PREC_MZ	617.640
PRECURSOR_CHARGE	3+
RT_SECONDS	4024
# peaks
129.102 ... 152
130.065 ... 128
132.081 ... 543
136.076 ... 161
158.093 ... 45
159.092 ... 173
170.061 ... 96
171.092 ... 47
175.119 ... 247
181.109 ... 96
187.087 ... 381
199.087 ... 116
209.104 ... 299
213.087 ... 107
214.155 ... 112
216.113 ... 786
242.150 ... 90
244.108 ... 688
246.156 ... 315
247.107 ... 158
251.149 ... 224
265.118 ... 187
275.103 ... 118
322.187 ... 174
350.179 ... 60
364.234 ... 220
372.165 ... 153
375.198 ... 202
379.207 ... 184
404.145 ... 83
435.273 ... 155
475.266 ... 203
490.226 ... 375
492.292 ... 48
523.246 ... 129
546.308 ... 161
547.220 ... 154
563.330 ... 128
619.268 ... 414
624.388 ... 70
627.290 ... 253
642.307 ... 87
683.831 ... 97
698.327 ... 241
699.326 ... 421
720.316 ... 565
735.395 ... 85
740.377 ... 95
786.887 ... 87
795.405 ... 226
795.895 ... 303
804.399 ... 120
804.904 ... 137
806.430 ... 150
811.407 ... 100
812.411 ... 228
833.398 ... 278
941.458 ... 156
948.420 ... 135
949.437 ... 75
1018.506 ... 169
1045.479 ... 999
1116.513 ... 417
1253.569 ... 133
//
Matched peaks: {"175.119": "y1 +R", "246.156": "y2 +A", "375.198": "y3 +E", "490.226": "y4 +D", "619.268": "y5 +E", "720.316": "y6 +T", "833.398": "y7 +L", "948.420": "y8 +D", "1045.479": "y9 +P", "523.246": "y9(2+)", "1116.513": "y10 +A", "1253.569": "y11 +H", "627.290": "y11(2+)", "683.831": "y12(2+) +L", "740.377": "y13(2+) +I", "804.399": "y14(2+) +Q", "244.108": "b2 +GW", "372.165": "b3 +Q", "735.395": "b6 +ILH", "806.430": "b7 +A", "1018.506": "b9 +PD", "158.093": "y1-17", "795.405": "y14-18(2+)", "795.895": "y14-17(2+)", "216.113": "a2", "181.109": "int. HA-28", "209.104": "int. HA", "213.087": "int. PD", "214.155": "int. QI-28", "242.150": "int. QI", "251.149": "int. LH", "322.187": "int. LHA", "364.234": "int. ILH", "435.273": "int. ILHA", "492.292": "int. QILH", "159.092": "W immonium", "804.904": "y14(2+) iso1"}
Likeliest peptide: GWQILHAPDLTEDEAR
ID confidence: 99%
Close rivals: nothing close
Calculated monoisotopic mass: 1849.8959 Da
Cleavages seen: 14 of 15
Source protein: Transcriptional regulator, ArsR family (Pden_4812, A1BBH9)
Location: 111-126
Order taken from the database: G1-W2

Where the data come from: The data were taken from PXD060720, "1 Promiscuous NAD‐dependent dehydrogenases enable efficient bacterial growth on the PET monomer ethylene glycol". The material is from Paracoccus denitrificans SD1. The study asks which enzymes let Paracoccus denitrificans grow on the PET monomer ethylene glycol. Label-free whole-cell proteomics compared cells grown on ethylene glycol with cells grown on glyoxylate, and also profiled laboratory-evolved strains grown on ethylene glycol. Digestion was done with trypsin. How were the spectra acquired? On Orbitrap Exploris 480, using HCD.